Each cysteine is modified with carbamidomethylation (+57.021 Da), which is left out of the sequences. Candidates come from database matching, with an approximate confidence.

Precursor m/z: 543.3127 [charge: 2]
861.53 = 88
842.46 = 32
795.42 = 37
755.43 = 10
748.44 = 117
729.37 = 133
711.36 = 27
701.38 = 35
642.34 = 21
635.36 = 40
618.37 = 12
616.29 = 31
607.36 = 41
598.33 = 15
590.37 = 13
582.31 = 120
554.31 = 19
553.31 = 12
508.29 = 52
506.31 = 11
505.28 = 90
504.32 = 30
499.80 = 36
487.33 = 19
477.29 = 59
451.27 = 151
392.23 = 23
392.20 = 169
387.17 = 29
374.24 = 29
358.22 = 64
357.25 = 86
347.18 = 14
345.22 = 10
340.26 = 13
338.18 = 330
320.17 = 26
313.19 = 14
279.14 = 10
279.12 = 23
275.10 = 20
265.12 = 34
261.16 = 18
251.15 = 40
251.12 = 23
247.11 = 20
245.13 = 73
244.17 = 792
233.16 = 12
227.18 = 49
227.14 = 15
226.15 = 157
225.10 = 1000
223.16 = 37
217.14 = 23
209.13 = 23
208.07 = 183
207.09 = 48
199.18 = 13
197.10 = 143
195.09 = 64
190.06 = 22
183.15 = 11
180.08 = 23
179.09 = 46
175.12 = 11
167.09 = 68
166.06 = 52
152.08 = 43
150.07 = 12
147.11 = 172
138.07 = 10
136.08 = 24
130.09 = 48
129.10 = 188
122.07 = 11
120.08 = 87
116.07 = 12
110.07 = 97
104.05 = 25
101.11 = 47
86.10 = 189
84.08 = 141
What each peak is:
147.11: y1
244.17: y2
357.25: y3
504.32: y4
635.36: y5
748.44: y6
861.53: y7
499.80: y8^2
225.10: b2
338.18: b3
451.27: b4
582.31: b5
729.37: b6
842.46: b7
129.10: y1-H2O
130.09: y1-NH3
226.15: y2-H2O
227.14: y2-NH3
207.09: b2-H2O
320.17: b3-H2O
711.36: b6-H2O
197.10: a2
554.31: a5
701.38: a6
199.18: IL-CO internal
217.14: LM-CO internal
223.16: HI-CO internal
227.18: IL internal
233.16: FL-CO internal
245.13: LM internal
251.12: MF-CO internal
251.15: HI internal
261.16: FL internal
279.12: MF internal
358.22: ILM internal
392.20: LMF internal
505.28: ILMF internal
84.08: immonium K-NH3
86.10: immonium L/I
101.11: immonium K
104.05: immonium M
110.07: immonium H
120.08: immonium F
Candidate: SHILMFLPK
Probability: 0.99
Molecular formula: C52H84N12O11S
Mass error: +0.5 ppm
Bonds covered: 8 of 8
Residues whose order the peaks leave open: none

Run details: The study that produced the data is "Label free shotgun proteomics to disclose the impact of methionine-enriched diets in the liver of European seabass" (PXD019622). Sample species: Dicentrarchus labrax. The sample: material: liver; time: 85 days of feeding. The sample was digested using trypsin. Instrument | Q Exactive.